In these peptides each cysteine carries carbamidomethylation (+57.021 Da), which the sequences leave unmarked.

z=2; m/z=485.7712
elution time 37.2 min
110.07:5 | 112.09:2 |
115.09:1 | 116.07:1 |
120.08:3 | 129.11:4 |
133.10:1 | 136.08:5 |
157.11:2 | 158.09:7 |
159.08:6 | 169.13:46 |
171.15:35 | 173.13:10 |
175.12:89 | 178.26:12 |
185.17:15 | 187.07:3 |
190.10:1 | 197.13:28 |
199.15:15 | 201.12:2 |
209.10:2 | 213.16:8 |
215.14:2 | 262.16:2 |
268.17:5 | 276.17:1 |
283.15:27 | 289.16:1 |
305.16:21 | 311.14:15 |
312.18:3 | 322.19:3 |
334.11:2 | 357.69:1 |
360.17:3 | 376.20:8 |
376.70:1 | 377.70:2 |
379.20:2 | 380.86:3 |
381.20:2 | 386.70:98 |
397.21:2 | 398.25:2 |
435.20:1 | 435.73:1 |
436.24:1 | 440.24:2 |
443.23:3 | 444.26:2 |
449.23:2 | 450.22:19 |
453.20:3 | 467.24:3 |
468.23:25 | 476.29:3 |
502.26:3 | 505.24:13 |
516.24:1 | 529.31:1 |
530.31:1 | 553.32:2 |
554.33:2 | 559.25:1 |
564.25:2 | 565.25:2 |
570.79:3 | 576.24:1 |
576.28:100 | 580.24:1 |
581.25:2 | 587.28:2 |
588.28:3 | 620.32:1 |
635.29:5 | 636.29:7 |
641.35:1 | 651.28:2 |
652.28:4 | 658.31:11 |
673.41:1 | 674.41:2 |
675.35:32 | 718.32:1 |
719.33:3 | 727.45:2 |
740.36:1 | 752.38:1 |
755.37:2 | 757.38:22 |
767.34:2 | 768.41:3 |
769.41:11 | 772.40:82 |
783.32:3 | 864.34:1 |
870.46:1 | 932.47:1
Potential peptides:
1. VVPVAESNR	very high
PTMs: none; Monoisotopic mass: 969.5243 Da; Mass error: +3.6 ppm; Intensity explained: 64%; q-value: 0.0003; Protein's organism: Rhizobium etli; Order not shown by the fragments: none
Fragment assignments: {"112.09": "Imm-R-NH3", "157.11": "y1-H2O", "158.09": "y1-NH3", "169.13": "internal-VP-CO", "171.15": "a2", "175.12": "y1", "197.13": "internal-VP", "199.15": "b2", "268.17": "internal-PVA", "289.16": "y2", "376.20": "y3", "377.70": "y7-H2O^2", "386.70": "y7^2", "397.21": "internal-PVAE", "436.24": "y8^2", "505.24": "y4", "559.25": "y5-NH3", "576.28": "y5", "658.31": "y6-NH3", "675.35": "y6", "755.37": "y7-NH3", "772.40": "y7"}
Likely co-fragmented peptide: DAM(ox)AEEMR, 2+, precursor 484.70. Ions: b2 187.07, b3 334.11, y3 435.20, y4 564.25, y5 635.29

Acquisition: The sample originates from Rhizobium etli CFN 42. Recorded for this sample: strain: CFN42; material: bacteroids from root nodules; setting: symbiosis with Phaseolus vulgaris; time: 18 days post-inoculation. Proteolytic enzyme: trypsin. These are HCD spectra acquired on LTQ.